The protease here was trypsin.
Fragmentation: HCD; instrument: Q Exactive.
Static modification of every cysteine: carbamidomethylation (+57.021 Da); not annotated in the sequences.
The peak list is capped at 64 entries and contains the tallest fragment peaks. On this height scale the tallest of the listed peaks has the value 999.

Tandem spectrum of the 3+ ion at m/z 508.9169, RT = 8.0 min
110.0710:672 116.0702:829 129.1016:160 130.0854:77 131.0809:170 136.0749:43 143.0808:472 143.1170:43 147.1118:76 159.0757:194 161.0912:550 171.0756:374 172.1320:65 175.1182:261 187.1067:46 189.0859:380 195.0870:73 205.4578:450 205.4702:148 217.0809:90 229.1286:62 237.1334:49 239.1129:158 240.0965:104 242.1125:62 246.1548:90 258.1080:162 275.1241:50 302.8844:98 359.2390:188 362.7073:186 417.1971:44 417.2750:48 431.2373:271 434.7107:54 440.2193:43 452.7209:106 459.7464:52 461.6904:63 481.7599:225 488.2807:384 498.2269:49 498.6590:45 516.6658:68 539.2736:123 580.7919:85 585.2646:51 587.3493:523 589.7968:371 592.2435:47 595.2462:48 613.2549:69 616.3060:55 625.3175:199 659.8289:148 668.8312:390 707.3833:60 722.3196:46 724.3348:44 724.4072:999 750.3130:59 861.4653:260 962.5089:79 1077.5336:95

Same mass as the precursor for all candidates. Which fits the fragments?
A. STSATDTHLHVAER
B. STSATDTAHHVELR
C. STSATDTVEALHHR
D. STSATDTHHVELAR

Best fit: D
Matched b and y ions per candidate: 13 for A, 11 for B, 11 for C and 17 for D.

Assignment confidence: near certain, 99%
Fragment annotation:
| m/z | ion |
|---|---|
| 175.1182 | y1 +R |
| 246.1548 | y2 +A |
| 359.2390 | y3 +L |
| 488.2807 | y4 +E |
| 587.3493 | y5 +V |
| 724.4072 | y6 +H |
| 362.7073 | y6²⁺ |
| 861.4653 | y7 +H |
| 431.2373 | y7²⁺ |
| 962.5089 | y8 +T |
| 481.7599 | y8²⁺ |
| 1077.5336 | y9 +D |
| 539.2736 | y9²⁺ |
| 589.7968 | y10²⁺ +T |
| 625.3175 | y11²⁺ +A |
| 668.8312 | y12²⁺ +S |
| 189.0859 | b2 +ST |
| 229.1286 | y2-NH3 |
| 707.3833 | y6-NH3 |
| 580.7919 | y10-H2O²⁺ |
| 616.3060 | y11-H2O²⁺ |
| 659.8289 | y12-H2O²⁺ |
| 171.0756 | b2-H2O |
| 258.1080 | b3-H2O |
| 161.0912 | a2 |
| 131.0809 | internal-SA-CO |
| 159.0757 | internal-SA |
| 217.0809 | internal-TD |
| 237.1334 | internal-HV |
| 239.1129 | internal-TH |
| 275.1241 | internal-HH |
| 110.0710 | imm(H) |